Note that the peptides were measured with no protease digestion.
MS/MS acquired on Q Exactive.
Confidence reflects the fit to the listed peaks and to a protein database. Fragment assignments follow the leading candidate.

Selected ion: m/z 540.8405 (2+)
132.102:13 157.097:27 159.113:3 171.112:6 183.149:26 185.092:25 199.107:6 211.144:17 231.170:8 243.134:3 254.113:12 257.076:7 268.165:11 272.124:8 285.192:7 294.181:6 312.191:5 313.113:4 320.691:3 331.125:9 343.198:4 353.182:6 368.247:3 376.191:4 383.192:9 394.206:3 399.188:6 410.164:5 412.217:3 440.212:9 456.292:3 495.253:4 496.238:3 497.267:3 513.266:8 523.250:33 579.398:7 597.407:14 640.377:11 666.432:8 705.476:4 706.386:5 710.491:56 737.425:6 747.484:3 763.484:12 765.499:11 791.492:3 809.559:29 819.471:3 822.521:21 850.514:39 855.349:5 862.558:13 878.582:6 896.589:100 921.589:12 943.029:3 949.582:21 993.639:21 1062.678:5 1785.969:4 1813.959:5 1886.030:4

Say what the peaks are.
y1+ 132.10
y2+ 231.17
y5+ 597.41
y6+ 710.49
y7+ 809.56
y8+ 896.59
y9+ 993.64
b2+ 185.09
b3+ 272.12
b6+ 640.38
b6++ 320.69
b7+ 737.43
b8+ 850.51
b9+ 949.58
y8-H2O+ 878.58
b3-H2O+ 254.11
b4-H2O+ 353.18
a2+ 157.10
a8+ 822.52
a9+ 921.59
internal PI-CO 183.15
internal PI 211.14
internal SVLR 456.29

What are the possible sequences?
SPSVLRPIVL, high, 99%

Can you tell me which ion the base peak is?
It is y8+ at m/z 896.589: the last 8 residues (SVLRPIVL), charge 1+.

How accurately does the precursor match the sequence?
The m/z should be 540.8424 in theory, so the error is -3.5 ppm.

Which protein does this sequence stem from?
CST complex subunit CTC1 (CTC1, Q2NKJ3), residues 1148 to 1157.

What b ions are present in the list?
b2, b3, b6, b7, b8 and b9.